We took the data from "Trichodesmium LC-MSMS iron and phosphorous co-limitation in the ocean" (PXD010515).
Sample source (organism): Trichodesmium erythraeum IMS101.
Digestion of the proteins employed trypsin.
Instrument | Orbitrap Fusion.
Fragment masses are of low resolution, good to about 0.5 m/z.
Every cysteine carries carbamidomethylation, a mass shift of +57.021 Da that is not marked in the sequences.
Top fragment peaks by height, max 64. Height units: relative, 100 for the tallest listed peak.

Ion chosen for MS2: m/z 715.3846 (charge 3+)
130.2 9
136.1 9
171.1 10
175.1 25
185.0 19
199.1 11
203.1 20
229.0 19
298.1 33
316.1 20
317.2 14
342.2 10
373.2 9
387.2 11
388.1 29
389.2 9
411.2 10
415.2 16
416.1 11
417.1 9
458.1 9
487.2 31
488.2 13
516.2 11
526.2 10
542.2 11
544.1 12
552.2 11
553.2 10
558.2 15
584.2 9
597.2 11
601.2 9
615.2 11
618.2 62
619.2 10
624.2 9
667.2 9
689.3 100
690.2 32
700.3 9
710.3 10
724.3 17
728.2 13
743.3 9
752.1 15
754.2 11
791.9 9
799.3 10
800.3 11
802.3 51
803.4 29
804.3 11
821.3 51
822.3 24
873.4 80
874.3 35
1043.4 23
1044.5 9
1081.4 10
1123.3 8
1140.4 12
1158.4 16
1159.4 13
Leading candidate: TTLVEPTSGNTGIALAMVAAAR
Confidence: high, 99%
Modified residues: none
Molecular formula: C91H158N26O31S
Intensity explained: 68%
Backbone bonds with an ion: 14 of 21
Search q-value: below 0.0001
Source protein: Cysteine synthase (Tery_1235, Q116I9)
Location: 68-89
Species: Trichodesmium erythraeum
Stretches of unproven order: P6-T11
Assignments:
130.2 9 ?
136.1 9 ?
171.1 10 ?
175.1 25 y1
185.0 19 b2-18
199.1 11 ?
203.1 20 b2
229.0 19 y2-17
298.1 33 b3-18
316.1 20 b3
317.2 14 y3
342.2 10 ?
373.2 9 ?
387.2 11 a4
388.1 29 y4
389.2 9 y4 M+1
411.2 10 ?
415.2 16 b4
416.1 11 ?
417.1 9 ?
458.1 9 ?
487.2 31 y5
488.2 13 y5 M+1
516.2 11 ?
526.2 10 b5-18
542.2 11 b11-18^2
544.1 12 b5
552.2 11 ?
553.2 10 ?
558.2 15 ?
584.2 9 ?
597.2 11 ?
601.2 9 y6-17
615.2 11 ?
618.2 62 y6
619.2 10 y6 M+1
624.2 9 ?
667.2 9 ?
689.3 100 y7
690.2 32 y7 M+1
700.3 9 ?
710.3 10 ?
724.3 17 b7-18
728.2 13 b15^2
743.3 9 ?
752.1 15 ?
754.2 11 ?
791.9 9 ?
799.3 10 ?
800.3 11 ?
802.3 51 y8
803.4 29 y8 M+1
804.3 11 ?
821.3 51 ?
822.3 24 ?
873.4 80 y9
874.3 35 y9 M+1
1043.4 23 y11
1044.5 9 y11 M+1
1081.4 10 ?
1123.3 8 ?
1140.4 12 b12-18
1158.4 16 b12
1159.4 13 b12 M+1